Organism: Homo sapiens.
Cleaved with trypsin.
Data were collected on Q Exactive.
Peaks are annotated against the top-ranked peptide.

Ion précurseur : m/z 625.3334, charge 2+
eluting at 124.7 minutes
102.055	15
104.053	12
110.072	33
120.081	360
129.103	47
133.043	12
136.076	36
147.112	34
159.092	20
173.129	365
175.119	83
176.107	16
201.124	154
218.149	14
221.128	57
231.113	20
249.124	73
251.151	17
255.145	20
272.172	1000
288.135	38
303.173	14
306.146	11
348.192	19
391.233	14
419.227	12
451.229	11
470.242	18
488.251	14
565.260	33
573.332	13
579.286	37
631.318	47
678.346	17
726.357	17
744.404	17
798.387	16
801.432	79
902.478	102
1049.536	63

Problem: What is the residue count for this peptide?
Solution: Number of residues: 11.

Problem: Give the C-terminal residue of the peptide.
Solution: Arginine, i.e. R.

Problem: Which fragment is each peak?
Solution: 175.119 -> y1 +R, 272.172 -> y2 +P, 631.318 -> y5 +MID, 744.404 -> y6 +L, 801.432 -> y7 +G, 902.478 -> y8 +T, 1049.536 -> y9 +F, 201.124 -> b2 +SI, 348.192 -> b3 +F, 255.145 -> y2-17, 488.251 -> b5-18, 173.129 -> a2, 221.128 -> internal FT-28, 231.113 -> internal FT-18, 249.124 -> internal FT, 288.135 -> internal FTG-18, 306.146 -> internal FTG, 419.227 -> internal IFTG, 104.053 -> M immonium, 120.081 -> F immonium

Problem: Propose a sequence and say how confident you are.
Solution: SIFTGLMIDPR 0.99